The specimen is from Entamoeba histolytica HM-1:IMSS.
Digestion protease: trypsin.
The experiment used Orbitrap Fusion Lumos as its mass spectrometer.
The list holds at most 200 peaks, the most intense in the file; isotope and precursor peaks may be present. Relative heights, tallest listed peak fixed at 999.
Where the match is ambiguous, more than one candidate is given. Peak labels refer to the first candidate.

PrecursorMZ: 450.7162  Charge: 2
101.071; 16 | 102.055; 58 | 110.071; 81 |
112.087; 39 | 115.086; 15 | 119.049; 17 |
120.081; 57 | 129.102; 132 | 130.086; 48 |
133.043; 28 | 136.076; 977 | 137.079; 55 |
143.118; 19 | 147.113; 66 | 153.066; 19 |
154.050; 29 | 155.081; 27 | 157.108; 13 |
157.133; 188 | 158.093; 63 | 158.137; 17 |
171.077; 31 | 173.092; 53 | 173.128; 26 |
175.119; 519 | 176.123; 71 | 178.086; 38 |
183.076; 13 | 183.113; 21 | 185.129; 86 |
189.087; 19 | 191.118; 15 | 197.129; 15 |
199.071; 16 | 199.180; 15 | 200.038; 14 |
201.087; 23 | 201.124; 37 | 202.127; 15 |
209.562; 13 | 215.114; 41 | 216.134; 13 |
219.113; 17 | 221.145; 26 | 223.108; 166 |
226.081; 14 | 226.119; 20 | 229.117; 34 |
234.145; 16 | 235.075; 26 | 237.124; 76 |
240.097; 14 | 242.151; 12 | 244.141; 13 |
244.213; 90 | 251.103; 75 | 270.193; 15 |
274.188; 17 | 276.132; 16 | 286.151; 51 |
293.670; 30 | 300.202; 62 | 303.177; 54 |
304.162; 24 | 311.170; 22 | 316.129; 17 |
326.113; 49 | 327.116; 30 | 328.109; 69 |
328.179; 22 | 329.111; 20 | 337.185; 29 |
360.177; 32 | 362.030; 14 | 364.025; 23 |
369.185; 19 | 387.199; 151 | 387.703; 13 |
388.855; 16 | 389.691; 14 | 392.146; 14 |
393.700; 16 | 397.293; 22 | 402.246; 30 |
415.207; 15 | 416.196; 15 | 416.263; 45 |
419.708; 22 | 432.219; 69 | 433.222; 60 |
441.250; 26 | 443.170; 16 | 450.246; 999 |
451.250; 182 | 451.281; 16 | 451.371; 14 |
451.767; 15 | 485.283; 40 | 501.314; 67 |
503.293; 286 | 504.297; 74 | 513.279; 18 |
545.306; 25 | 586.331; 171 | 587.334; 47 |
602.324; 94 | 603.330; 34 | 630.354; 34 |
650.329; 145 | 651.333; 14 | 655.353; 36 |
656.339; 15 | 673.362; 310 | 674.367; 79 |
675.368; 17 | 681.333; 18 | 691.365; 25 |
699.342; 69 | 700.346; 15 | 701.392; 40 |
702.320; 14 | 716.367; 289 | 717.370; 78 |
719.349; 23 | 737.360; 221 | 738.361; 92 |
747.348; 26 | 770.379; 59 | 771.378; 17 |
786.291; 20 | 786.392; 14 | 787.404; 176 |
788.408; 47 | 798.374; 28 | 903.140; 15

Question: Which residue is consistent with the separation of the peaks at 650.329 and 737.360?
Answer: A difference of 87.031 is observed; it matches serine (S), residue mass 87.032.

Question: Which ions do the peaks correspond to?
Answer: 175.119: y1 +R, 303.177: y2 +Q, 416.263: y3 +L, 503.293: y4 +S, 650.329: y5 +M[+15.9949], 737.360: y6 +S, 369.185: y6(2+), 251.103: b2 +YS, 157.108: y1-H2O, 158.093: y1-NH3, 286.151: y2-NH3, 485.283: y4-H2O, 586.331: y5-CH4SO, 673.362: y6-CH4SO, 719.349: y6-H2O, 337.185: y6-CH4SO(2+), 360.177: y6-H2O(2+), 223.108: a2, 173.128: int. SL-CO, 183.113: int. SL-H2O, 201.124: int. SL, 235.075: int. SM[+15.9949], 242.151: int. LQ, 101.071: Q immonium, 112.087: R-NH3 immonium, 136.076: Y immonium, 137.079: Y immonium M+1, 176.123: y1 M+1, 504.297: y4 M+1, 587.334: y5-CH4SO M+1, 651.333: y5 M+1, 674.367: y6-CH4SO M+1, 675.368: y6-CH4SO M+2, 738.361: y6 M+1

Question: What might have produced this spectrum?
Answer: YSM[+15.9949]SLQR
Match confidence: 99%
Likely also present: EAAEVQVR, 2+, precursor 451.24. Ions: 201.087: b2, 274.188: y2, 402.246: y3, 501.314: y4, 630.354: y5, 701.392: y6